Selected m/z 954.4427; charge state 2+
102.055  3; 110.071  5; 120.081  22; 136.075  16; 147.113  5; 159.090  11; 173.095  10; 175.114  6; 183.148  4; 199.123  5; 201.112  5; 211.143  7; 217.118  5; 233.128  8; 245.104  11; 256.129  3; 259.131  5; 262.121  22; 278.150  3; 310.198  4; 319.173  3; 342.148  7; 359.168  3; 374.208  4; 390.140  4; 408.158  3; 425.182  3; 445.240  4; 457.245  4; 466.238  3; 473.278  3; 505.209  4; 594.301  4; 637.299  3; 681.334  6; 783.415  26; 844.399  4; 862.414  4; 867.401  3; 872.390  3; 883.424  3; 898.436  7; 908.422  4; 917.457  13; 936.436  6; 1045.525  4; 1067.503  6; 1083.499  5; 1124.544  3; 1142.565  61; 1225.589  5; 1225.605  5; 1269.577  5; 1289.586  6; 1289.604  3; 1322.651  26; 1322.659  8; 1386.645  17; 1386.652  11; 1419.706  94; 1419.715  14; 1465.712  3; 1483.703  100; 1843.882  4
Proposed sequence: FNYPPM[Oxidation]PFDGFLFGSR (99%)
Molecular formula: C92H122N20O23S; Precursor error: -0.2 ppm; Explained intensity: 63%; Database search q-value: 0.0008; Observed mass: 1906.871 Da; Stretches of unproven order: F1-N2, P7-F8, G10-L12, G14-R16
Interpreted peaks:
120.081	immonium F
136.075	immonium Y
262.121	b2
319.173	y3
342.148	int. PPM[Oxidation]
408.158	b3-NH3
425.182	b3
466.238	y4
505.209	b4-NH3
783.415	y7
872.390	y15-NH3²⁺
898.436	y8
1124.544	y10-H2O
1142.565	y10
1225.605	y11-CH4SO
1289.604	y11
1322.651	y12-CH4SO
1386.652	y12
1419.706	y13-CH4SO
1483.703	y13

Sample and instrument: Proteolysis: trypsin.